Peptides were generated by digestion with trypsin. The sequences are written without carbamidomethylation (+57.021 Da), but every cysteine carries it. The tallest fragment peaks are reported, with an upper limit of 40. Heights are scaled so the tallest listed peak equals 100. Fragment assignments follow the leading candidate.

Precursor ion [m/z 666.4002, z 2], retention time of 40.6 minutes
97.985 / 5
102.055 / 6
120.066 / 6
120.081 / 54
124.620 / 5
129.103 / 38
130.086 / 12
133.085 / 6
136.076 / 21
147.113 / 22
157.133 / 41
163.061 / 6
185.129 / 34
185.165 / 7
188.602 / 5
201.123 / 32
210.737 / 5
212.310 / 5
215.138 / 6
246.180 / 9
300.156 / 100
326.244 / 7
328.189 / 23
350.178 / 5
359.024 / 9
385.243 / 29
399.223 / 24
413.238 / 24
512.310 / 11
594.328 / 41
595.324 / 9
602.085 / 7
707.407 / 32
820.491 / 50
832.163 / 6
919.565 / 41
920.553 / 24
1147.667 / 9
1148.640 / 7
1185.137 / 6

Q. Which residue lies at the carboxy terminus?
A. That is lysine (K).

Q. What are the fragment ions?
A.
120.081	F immonium
129.103	y1-H2O
130.086	y1-NH3
147.113	y1
157.133	a2
185.129	b2
246.180	y2
300.156	b3
326.244	int(IVI)
328.189	int(DIV)
385.243	a4
399.223	int(ADIV)
413.238	b4
512.310	b5
594.328	y6
595.324	y6 isotope
707.407	y7
820.491	y8
919.565	y9
920.553	y9 isotope
1147.667	y11

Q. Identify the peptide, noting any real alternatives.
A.
1) IADIVILGGSFVK (99%)